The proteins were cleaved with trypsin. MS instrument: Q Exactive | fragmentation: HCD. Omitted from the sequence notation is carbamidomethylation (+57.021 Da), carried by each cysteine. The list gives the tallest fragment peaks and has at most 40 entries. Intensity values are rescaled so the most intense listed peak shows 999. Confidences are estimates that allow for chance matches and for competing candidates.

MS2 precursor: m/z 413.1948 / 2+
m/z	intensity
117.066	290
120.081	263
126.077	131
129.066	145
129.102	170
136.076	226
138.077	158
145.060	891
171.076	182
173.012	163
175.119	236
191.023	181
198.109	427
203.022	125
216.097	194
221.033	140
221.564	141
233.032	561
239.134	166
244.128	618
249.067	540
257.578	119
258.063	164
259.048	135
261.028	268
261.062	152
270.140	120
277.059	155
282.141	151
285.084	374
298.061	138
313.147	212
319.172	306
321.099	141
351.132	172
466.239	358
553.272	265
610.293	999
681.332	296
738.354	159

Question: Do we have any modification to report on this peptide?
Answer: No modifications to list.

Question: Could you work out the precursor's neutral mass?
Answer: The calculation (m/z − 1.00728) × 2 returns 824.375 Da.

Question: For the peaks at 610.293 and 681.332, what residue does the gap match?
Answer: Gap of 71.039 observed, consistent with residue mass 71.037 for alanine (A).

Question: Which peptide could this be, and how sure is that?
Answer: SGAGSFGSR [0.99]

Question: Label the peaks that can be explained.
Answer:
117.07  a2+
120.08  immonium F
129.07  int. GA
145.06  b2+
175.12  y1+
216.10  b3+
319.17  y3+
466.24  y4+
553.27  y5+
610.29  y6+
681.33  y7+
738.35  y8+

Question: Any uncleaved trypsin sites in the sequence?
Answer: None.

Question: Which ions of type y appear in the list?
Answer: y1, y3, y4, y5, y6, y7 and y8.

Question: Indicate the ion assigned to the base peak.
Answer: The m/z 610.293 peak is y6+, meaning the last 6 residues (GSFGSR), charge 1+.